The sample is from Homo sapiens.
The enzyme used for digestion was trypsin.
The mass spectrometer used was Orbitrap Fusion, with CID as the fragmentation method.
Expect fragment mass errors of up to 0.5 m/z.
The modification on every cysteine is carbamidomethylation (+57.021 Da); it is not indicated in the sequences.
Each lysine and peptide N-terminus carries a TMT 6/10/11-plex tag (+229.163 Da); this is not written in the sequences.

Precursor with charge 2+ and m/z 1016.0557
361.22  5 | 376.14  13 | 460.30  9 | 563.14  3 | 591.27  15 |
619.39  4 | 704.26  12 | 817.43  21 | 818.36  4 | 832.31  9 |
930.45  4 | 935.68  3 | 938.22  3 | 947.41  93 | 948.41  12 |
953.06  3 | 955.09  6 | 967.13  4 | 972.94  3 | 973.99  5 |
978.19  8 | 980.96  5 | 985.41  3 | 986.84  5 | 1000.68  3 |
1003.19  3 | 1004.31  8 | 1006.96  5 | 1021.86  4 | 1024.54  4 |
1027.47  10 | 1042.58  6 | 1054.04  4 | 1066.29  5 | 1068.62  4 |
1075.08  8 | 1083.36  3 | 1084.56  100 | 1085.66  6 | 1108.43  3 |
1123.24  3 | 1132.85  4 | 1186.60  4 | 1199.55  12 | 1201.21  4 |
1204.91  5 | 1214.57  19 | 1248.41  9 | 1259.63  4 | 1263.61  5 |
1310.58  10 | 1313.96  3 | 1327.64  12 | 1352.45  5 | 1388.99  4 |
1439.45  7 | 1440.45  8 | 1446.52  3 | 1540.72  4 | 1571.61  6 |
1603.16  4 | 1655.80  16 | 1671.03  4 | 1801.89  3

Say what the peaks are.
{"b(1)": 361.22, "y(1)": 376.14, "b(2)": 460.30, "b(3)": 591.27, "y(4)": 619.39, "b(4)": 704.26, "y(6)": 817.43, "y(6) M+1": 818.36, "b(5)": 832.31, "b(6)": 947.41, "b(6) M+1": 948.41, "b(7)": 1004.31, "prec-18^2": 1006.96, "y(8)": 1027.47, "y(9)": 1084.56, "y(9) M+1": 1085.66, "a(9)": 1186.60, "y(10)": 1199.55, "b(9)": 1214.57, "y(11)-17": 1310.58, "y(11)": 1327.64, "b(13)": 1540.72, "y(13)": 1571.61, "b(14)": 1655.80}

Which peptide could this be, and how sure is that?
{"MVMIQDGPLPTGADK": "99%"}

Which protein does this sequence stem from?
Far upstream element-binding protein 3 (FUBP3, Q96I24), residues 196 to 210.

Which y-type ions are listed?
y1, y4, y6, y8, y9, y10, y11 and y13.

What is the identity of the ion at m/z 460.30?
It is b(2) at m/z 460.30: the first 2 residues (MV), charge 1+.